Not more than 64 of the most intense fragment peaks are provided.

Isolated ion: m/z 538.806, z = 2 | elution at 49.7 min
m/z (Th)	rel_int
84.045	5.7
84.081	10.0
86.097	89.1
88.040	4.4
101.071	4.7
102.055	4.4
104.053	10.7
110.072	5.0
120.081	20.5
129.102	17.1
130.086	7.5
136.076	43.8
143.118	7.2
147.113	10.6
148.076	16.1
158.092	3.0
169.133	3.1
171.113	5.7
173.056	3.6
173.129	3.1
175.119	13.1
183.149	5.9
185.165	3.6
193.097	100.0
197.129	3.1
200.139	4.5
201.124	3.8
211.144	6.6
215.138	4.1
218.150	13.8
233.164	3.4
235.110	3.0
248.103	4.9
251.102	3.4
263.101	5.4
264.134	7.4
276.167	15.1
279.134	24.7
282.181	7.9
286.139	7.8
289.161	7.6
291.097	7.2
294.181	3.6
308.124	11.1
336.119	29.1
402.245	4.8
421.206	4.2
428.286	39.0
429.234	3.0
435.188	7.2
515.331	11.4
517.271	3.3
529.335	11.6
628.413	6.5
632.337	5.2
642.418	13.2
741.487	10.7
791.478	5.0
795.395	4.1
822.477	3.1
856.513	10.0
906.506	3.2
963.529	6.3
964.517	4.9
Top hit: LGDYILLNR, probability 0.90
Calculated mass: 1075.6026 Da; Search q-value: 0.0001; Observed mass: 1075.597 Da; Residues whose order the peaks leave open: none
Marked peaks: 175.119 = y1 | 289.161 = y2 | 402.245 = y3 | 515.331 = y4 | 628.413 = y5 | 791.478 = y6 | 906.506 = y7 | 963.529 = y8 | 171.113 = b2 | 286.139 = b3 | 158.092 = y1-NH3 | 143.118 = a2 | 336.119 = internal-GDY | 86.097 = imm(L/I) | 88.040 = imm(D) | 136.076 = imm(Y)

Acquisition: Sample: Phaeodactylum tricornutum. Recorded for this sample: material: cells. Peptides were generated by digestion with trypsin. The mass spectrometer used for acquisition was Q Exactive Plus.